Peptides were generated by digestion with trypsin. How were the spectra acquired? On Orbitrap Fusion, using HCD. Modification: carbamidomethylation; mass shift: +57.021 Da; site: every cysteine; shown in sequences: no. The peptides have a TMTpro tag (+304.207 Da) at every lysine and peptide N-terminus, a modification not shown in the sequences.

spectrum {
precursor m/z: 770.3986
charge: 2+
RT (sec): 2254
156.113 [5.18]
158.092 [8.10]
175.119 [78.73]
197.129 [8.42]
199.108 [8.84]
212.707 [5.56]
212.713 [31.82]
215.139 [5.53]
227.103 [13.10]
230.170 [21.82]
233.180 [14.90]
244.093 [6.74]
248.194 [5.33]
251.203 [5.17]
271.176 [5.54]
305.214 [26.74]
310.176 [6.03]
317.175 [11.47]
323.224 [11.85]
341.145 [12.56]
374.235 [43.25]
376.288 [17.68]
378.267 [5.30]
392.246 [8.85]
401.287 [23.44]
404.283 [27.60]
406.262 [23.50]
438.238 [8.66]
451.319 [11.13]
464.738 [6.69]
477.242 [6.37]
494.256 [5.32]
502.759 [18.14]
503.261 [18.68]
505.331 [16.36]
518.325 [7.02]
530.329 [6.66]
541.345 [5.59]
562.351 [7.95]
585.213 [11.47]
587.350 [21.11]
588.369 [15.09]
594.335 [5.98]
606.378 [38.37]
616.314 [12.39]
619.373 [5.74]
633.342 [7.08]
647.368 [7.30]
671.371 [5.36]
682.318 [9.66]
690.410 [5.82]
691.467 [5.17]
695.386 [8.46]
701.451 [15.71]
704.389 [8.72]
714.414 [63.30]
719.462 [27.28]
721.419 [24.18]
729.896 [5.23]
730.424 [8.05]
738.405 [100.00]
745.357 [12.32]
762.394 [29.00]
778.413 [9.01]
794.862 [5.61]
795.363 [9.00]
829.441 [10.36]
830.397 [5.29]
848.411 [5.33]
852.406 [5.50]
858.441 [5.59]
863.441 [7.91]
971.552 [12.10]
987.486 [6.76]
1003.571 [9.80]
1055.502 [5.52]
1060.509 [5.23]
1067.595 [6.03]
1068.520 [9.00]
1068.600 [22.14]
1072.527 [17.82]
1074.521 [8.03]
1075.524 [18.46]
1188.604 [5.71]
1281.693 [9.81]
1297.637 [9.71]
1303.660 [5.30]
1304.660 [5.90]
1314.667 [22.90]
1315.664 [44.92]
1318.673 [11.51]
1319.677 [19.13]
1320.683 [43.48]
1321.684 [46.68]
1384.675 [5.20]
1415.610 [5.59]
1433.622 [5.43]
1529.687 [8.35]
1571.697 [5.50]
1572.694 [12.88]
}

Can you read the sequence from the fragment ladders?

The precursor ion (m/z 770.3986, charge 2+) has a neutral mass of 1538.783 Da.

y series read C-terminus first; origin at water plus a proton (19.018):
y1 175.119: +156.101 = R
y3 401.287: +226.168 = a gap consistent with L/I + L/I
y4 530.329: +129.042 = E
y6 778.413: +248.084 = a gap consistent with M(+15.99) + T
MH+ - last y ion: 761.38 = an open gap

From a start of one proton (1.007), the b ions read from the N-terminal end:
b1 404.283: +403.276 = V with the terminal +304.21
b2 518.325: +114.042 = N
b3 647.368: +129.043 = E
b4 762.394: +115.026 = D
b5 863.441: +101.047 = T

From b 863.441, y 530.329 and the neutral mass: 147.03 = M(+15.99)

So far the sequence reads VNEDTM(+15.99)E[226.168 Da]R, with masses in place of the unread parts.

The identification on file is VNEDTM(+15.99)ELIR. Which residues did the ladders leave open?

Gap 226.168 -> LI (226.168)
Whole peptide: calculated 1538.793 Da, measured 1538.783.

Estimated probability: 90%
Annotation: {"precursor-64(2+)": 738.405, "y1": 175.119, "y6-64": 714.414, "b4": 762.394, "b1": 404.283, "cleaved tag": 305.214, "y3": 401.287, "b7-64": 1075.524, "y9-64": 1072.527, "a1": 376.288, "y7-64": 829.441, "y6": 778.413, "y1-17": 158.092, "b5": 863.441, "b3": 647.368, "b2": 518.325, "y4": 530.329, "a3": 619.373, "b8-64": 1188.604, "y2-17": 271.176}